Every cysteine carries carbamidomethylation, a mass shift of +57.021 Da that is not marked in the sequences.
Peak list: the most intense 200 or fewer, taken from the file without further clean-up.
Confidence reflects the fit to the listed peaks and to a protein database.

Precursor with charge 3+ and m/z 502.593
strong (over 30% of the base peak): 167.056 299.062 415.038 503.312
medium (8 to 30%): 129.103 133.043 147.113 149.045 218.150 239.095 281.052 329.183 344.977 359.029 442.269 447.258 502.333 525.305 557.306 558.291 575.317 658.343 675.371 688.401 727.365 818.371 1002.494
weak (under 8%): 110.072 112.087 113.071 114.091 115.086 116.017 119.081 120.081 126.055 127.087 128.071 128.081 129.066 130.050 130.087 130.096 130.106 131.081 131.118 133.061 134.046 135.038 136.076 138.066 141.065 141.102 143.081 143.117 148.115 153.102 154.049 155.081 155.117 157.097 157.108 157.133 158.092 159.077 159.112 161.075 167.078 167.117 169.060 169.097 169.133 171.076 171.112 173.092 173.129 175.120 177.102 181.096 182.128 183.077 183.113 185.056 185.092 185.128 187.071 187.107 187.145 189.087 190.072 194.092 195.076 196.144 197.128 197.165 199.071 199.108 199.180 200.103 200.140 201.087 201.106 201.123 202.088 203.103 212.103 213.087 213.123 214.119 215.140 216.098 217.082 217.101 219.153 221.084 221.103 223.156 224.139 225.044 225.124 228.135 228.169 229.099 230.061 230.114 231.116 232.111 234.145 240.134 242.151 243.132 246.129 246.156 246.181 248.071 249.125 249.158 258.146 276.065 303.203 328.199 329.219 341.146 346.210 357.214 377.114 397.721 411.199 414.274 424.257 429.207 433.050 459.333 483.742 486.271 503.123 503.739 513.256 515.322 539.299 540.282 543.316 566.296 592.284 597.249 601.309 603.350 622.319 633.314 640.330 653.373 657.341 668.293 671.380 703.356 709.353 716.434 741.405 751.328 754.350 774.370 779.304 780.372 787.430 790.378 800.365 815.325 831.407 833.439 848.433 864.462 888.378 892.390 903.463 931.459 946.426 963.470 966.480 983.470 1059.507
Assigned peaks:
| m/z | ion |
|---|---|
| 147.113 | y1 +K |
| 218.150 | y2 +A |
| 346.210 | y3 +Q |
| 447.258 | y4 +T |
| 575.317 | y5 +Q |
| 688.401 | y6 +L |
| 848.433 | y7 +C |
| 200.140 | b2 +KA |
| 329.183 | b3 +E |
| 442.269 | b4 +L |
| 543.316 | b5 +T |
| 658.343 | b6 +D |
| 818.371 | b7 +C |
| 931.459 | b8 +L |
| 129.103 | y1-H2O |
| 130.087 | y1-NH3 |
| 201.123 | y2-NH3 |
| 328.199 | y3-H2O |
| 557.306 | y5-H2O |
| 558.291 | y5-NH3 |
| 671.380 | y6-NH3 |
| 831.407 | y7-NH3 |
| 946.426 | y8-NH3 |
| 182.128 | b2-H2O |
| 183.113 | b2-NH3 |
| 424.257 | b4-H2O |
| 213.123 | b4-NH3 2+ |
| 525.305 | b5-H2O |
| 640.330 | b6-H2O |
| 800.365 | b7-H2O |
| 414.274 | a4 |
| 515.322 | a5 |
| 790.378 | a7 |
| 903.463 | a8 |
| 377.114 | int. TDC |
| 133.043 | immonium C(cam) |
| 134.046 | immonium C(cam) isotope |
| 148.115 | y1 isotope |
| 219.153 | y2 isotope |
Peptide candidates:
- KAELTDCLQTQAK [99%]
Modified residues: only the fixed ones
Calculated mass: 1504.7555 Da
Intensity explained: 31%
Bonds covered: 11 of 12
Neutral mass: 1504.757 Da

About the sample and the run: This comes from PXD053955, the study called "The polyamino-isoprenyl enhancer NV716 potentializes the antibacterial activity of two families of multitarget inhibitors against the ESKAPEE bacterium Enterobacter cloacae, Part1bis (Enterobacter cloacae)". The specimen is from Enterobacter cloacae. Sample details: strain: ATCC 23355; material: cell lysate; extract: streptavidin enrichment of click-labelled proteins. The protease used was trypsin. Tandem mass spectra were obtained on Q Exactive Plus. These are deconvoluted peaks, so an ion of higher charge, the precursor included, can appear at its 1+ m/z.